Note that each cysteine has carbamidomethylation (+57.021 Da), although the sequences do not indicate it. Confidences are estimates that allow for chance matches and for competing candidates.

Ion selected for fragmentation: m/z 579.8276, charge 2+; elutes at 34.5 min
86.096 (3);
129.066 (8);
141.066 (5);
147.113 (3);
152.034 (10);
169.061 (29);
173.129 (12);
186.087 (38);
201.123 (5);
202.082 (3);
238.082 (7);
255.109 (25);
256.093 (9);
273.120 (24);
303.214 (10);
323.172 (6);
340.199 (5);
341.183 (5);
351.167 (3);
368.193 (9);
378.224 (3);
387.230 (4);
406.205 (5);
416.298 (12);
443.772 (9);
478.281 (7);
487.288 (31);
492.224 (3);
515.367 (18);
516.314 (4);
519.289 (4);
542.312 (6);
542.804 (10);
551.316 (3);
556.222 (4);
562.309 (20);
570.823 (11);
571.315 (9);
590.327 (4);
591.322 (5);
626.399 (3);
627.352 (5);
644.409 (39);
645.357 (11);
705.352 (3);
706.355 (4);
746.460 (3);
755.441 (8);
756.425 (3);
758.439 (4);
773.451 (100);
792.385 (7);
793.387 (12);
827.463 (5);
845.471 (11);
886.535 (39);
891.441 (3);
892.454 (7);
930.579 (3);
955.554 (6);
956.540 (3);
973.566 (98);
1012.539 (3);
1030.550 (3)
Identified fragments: 147.113 y1, 303.214 y2, 416.298 y3, 515.367 y4, 644.409 y5, 773.451 y6, 387.230 y6++, 886.535 y7, 443.772 y7++, 973.566 y8, 487.288 y8++, 551.316 y9++, 186.087 b2, 273.120 b3, 1012.539 b9, 626.399 y5-H2O, 755.441 y6-H2O, 756.425 y6-NH3, 378.224 y6-H2O++, 955.554 y8-H2O, 956.540 y8-NH3, 478.281 y8-H2O++, 542.312 y9-H2O++, 542.804 y9-NH3++, 169.061 b2-NH3, 255.109 b3-H2O, 256.093 b3-NH3, 368.193 b4-H2O, 570.823 precursor-H2O++, 571.315 precursor-NH3++, 173.129 internal SI-CO, 201.123 internal SI, 86.096 imm(L/I)
ID: GQSIEEVLRK
Estimated probability: 99%
Modifications: none | Explained intensity: 77% | Backbone bonds with an ion: 9 of 9 | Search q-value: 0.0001 | Species: Pisum sativum | Observed mass: 1157.641 Da | Residues whose order the peaks leave open: none

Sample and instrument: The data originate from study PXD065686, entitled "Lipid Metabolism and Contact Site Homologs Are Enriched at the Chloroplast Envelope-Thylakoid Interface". The sample material stems from Lathyrus oleraceus. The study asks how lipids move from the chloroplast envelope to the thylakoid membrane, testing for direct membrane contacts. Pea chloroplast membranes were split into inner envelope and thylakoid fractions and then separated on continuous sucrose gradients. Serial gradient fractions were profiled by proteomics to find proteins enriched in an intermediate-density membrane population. Sample conditions: material: chloroplast membrane fraction; extract: sucrose gradient membrane fraction, in-gel tryptic digest. The sample was digested using trypsin. The experiment used Orbitrap Eclipse as its mass spectrometer.